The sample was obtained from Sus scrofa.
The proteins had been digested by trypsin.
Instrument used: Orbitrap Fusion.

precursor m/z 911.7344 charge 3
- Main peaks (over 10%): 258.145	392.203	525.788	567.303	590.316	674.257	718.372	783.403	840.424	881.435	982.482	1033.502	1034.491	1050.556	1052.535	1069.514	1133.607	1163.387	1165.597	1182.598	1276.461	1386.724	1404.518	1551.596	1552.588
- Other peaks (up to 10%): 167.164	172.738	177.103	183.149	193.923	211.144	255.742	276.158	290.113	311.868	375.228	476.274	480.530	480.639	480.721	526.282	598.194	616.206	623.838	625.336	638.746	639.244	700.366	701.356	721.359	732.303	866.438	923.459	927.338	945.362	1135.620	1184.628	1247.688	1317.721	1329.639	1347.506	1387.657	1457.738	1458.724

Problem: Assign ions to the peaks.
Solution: y2 +EK = 276.158 | y3 +V = 375.228 | y4 +T = 476.274 | y5 +N = 590.316 | y6 +Q = 718.372 | y7 +Y = 881.435 | y8 +T = 982.482 | y9 +S = 1069.514 | y10 +L = 1182.598 | y13 +AGF = 1457.738 | b5 = 616.206 | b8 +PTM = 945.362 | b10 +C[Carboxymethyl]G = 1163.387 | b11 +I = 1276.461 | b12 +A = 1347.506 | b13 +G = 1404.518 | b14 +F = 1551.596 | y2-18 = 258.145 | y6-18 = 700.366 | y6-17 = 701.356 | b5-18 = 598.194 | b8-18 = 927.338 | a2 = 177.103 | b14+i = 1552.588

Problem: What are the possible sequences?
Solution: FGSYC[Carboxymethyl]PTMC[Carboxymethyl]GIAGFLSTYQNTVEK
Confidence: near certain, 99%

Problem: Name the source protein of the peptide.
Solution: Fibrinogen gamma chain (FGG, A0A8D1JIK3), residues 42 to 65 (shared; other genes: 1).

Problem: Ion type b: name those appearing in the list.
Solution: b5, b8, b10, b11, b12, b13 and b14.

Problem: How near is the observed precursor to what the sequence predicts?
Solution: theoretical_mz=911.7342; error=+0.2 ppm.

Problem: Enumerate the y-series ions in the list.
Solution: y2, y3, y4, y5, y6, y7, y8, y9, y10 and y13.